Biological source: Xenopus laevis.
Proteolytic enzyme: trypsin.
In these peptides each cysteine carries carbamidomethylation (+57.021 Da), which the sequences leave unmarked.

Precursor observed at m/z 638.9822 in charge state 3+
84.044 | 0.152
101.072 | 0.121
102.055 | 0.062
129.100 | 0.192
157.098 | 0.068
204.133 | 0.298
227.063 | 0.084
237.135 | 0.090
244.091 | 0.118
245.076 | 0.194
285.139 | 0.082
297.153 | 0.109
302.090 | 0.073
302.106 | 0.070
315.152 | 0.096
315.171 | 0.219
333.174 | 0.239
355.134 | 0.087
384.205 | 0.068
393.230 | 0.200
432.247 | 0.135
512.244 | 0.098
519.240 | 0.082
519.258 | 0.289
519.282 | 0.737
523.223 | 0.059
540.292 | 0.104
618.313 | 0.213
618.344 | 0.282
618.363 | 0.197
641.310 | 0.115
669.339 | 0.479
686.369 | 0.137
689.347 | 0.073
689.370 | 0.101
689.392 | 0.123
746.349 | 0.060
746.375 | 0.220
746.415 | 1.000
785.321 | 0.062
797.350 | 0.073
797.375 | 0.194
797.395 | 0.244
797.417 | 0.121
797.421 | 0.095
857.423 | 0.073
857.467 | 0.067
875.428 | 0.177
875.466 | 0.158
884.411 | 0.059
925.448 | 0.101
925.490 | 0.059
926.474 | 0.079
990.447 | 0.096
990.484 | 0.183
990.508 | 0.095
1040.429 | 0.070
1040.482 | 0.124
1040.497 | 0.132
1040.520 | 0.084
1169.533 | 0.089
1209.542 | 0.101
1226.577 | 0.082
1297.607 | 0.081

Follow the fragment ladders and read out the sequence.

The precursor has m/z 638.9822 and charge 3+, which gives a neutral mass of 1913.925 Da.

y series, C-terminal residue first, counted from water plus a proton (19.018):
y2 204.133: +185.115 = a gap (could be G + K, in either order)
y3 333.174: +129.041 = E
y4 432.247: +99.073 = V
y5 519.282: +87.035 = S
y6 618.344: +99.062 = V
y7 689.392: +71.048 = A
y8 746.415: +57.023 = G
y10 990.484: +244.069 = a gap (could be D + E, or M(+15.99) + P, in either order)
From the last y ion to the intact peptide (MH+): 924.45 = a stretch of undetermined residues

Beginning at a proton (1.007), read the b ions from the N-terminus:
b? 157.098: +156.091 = a gap (could be R, or G + V, in either order)
b? 393.230: +236.132 = a gap (could be H + V, in either order)
b? 540.292: +147.062 = F
b? 669.339: +129.047 = E
b? 797.395: +128.056 = Q
b? 925.448: +128.053 = Q
b? 1040.482: +115.034 = D
b? 1169.533: +129.051 = E
b? 1297.607: +128.074 = a gap (could be Q, or A + G, in either order)

Combined: <gap 156.091><gap 236.132>FEQQDEGAVSVE<gap 185.115>. These steps give only the mass of each gap.

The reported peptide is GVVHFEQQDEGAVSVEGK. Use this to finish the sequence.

- GV: calculated 156.090, observed 156.091
- VH: calculated 236.127, observed 236.132
- GK: calculated 185.116, observed 185.115
Whole peptide: calculated 1913.912 Da, measured 1913.925.

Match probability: 99%
Fragment matches:
m/z 84.044: imm. E-H2O
m/z 101.072: imm. Q
m/z 102.055: imm. E
m/z 129.100: a2
m/z 157.098: b2
m/z 204.133: y2
m/z 227.063: int. DE-H2O
m/z 237.135: int. VH
m/z 244.091: int. QD
m/z 245.076: int. DE
m/z 285.139: int. HF
m/z 315.171: y3-H2O
m/z 333.174: y3
m/z 384.205: int. VHF
m/z 393.230: b4
m/z 432.247: y4
m/z 512.244: b9-NH3 2+
m/z 519.282: y5
m/z 540.292: b5
m/z 618.344: y6
m/z 669.339: b6
m/z 689.392: y7
m/z 746.415: y8
m/z 797.395: b7
m/z 857.423: y9-H2O
m/z 875.428: y9
m/z 925.448: b8
m/z 990.484: y10
m/z 1040.482: b9
m/z 1169.533: b10
m/z 1209.542: b11-NH3
m/z 1226.577: b11
m/z 1297.607: b12